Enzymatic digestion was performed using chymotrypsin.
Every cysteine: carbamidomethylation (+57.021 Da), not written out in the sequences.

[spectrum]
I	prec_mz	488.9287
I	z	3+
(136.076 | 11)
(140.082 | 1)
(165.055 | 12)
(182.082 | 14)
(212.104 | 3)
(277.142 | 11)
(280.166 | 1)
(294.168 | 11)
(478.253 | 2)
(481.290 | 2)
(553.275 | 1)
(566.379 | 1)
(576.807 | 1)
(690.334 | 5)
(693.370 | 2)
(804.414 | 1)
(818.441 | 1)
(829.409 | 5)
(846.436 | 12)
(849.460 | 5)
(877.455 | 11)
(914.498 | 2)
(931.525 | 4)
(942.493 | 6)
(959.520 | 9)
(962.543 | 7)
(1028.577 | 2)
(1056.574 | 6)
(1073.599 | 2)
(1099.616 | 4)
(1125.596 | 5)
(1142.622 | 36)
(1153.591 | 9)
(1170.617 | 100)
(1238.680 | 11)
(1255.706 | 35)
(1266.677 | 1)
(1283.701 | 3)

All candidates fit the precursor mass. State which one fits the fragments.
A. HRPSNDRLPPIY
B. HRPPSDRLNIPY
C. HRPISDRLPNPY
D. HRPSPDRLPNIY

The answer is D, HRPSPDRLPNIY. A count of matched b and y ions gives 5 for A, 6 for B, 3 for C and 9 for D.

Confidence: high
Peak assignments: b10 = 1170.62; a10 = 1142.62; a11 = 1255.71; y1 = 182.08; b7 = 846.44; immonium Y = 136.08; b2 = 294.17; b2-NH3 = 277.14; b8 = 959.52; b10-NH3 = 1153.59; b8-NH3 = 942.49; b9 = 1056.57; b6 = 690.33; b7-NH3 = 829.41; a8 = 931.53; int(PN) = 212.10; b11 = 1283.70; int(RLPN) = 481.29; b4 = 478.25; a9 = 1028.58; int(PDRLPN) = 693.37; int(PSPDR) = 553.28; b11-NH3 = 1266.68; b10-H2O^2 = 576.81; a7 = 818.44